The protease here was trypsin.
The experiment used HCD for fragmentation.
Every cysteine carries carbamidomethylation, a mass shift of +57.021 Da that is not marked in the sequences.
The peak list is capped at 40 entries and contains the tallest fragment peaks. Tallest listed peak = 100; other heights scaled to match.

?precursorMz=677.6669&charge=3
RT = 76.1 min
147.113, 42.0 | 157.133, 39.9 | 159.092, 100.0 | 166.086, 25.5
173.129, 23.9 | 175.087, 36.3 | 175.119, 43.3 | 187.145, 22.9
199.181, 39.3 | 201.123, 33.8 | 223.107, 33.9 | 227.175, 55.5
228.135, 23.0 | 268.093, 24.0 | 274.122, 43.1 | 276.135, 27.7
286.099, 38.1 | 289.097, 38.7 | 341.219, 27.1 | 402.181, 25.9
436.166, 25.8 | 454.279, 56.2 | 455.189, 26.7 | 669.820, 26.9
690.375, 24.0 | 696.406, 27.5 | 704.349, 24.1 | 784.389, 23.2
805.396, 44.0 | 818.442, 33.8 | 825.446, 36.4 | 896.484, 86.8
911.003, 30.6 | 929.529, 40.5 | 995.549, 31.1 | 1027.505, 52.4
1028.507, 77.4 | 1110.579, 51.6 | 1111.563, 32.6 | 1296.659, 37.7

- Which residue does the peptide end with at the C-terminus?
  K = lysine.

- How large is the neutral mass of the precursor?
  2029.979 Da, i.e. (m/z − 1.00728) × 3.

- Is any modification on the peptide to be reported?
  Negative.

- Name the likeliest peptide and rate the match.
  LCQFWWDVAELEHGIK
P(correct): 99%

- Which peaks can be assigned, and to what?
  [(147.113, "y1"), (159.092, "immonium W"), (274.122, "b2"), (402.181, "b3"), (436.166, "int CQF"), (454.279, "y4"), (696.406, "y6"), (825.446, "y7"), (896.484, "y8"), (995.549, "y9"), (1110.579, "y10"), (1296.659, "y11")]